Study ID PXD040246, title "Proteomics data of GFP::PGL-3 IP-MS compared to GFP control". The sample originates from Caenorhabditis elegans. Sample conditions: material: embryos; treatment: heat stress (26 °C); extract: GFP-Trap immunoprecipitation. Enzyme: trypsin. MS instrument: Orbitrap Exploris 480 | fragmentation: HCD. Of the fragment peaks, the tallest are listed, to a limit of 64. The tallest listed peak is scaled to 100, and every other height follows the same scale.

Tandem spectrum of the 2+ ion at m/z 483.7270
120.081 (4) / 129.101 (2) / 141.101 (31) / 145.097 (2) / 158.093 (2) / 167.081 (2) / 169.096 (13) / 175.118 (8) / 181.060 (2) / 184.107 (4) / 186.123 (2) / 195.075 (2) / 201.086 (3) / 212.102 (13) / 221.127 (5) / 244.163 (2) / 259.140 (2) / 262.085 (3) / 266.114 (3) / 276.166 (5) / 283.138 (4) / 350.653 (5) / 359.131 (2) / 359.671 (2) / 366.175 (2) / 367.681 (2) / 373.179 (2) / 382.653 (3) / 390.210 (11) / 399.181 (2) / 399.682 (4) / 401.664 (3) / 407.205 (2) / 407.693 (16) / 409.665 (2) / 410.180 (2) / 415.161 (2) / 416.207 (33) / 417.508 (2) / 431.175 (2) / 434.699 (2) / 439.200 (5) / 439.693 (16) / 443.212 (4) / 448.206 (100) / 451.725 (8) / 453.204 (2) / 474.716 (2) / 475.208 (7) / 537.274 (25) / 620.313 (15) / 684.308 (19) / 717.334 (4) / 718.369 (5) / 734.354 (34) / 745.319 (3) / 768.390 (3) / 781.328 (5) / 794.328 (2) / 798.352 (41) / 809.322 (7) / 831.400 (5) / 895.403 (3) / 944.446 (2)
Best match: APNM[Oxidation]FNTR
Assignment confidence: secure, 99%
Modified residues: oxidation on M4
Elemental formula: C40H63N13O13S
Theoretical neutral mass: 965.4389 Da
Share of listed intensity explained: 80%
Bond coverage: 7 of 7
From protein: Small ribosomal subunit protein eS1 (rps-3A, P48154)
Organism: Caenorhabditis elegans
Measured neutral mass: 965.439 Da
Interpreted peaks: 120.081 = Imm-F | 141.101 = a2 | 158.093 = y1-NH3 | 169.096 = b2 | 175.118 = y1 | 184.107 = int. PN-CO | 212.102 = int. PN | 259.140 = y2-NH3 | 262.085 = int. NM[Oxidation] | 266.114 = b3-NH3 | 276.166 = y2 | 283.138 = b3 | 366.175 = b4-CH4SO | 367.681 = y6-CH4SO^2 | 373.179 = y3-NH3 | 390.210 = y3 | 399.682 = y6^2 | 416.207 = y7-CH4SO^2 | 439.200 = y7-H2O^2 | 439.693 = y7-NH3^2 | 448.206 = y7^2 | 451.725 = precursor-CH4SO^2 | 474.716 = precursor-H2O^2 | 475.208 = precursor-NH3^2 | 537.274 = y4 | 620.313 = y5-CH4SO | 684.308 = y5 | 734.354 = y6-CH4SO | 781.328 = y6-NH3 | 798.352 = y6 | 895.403 = y7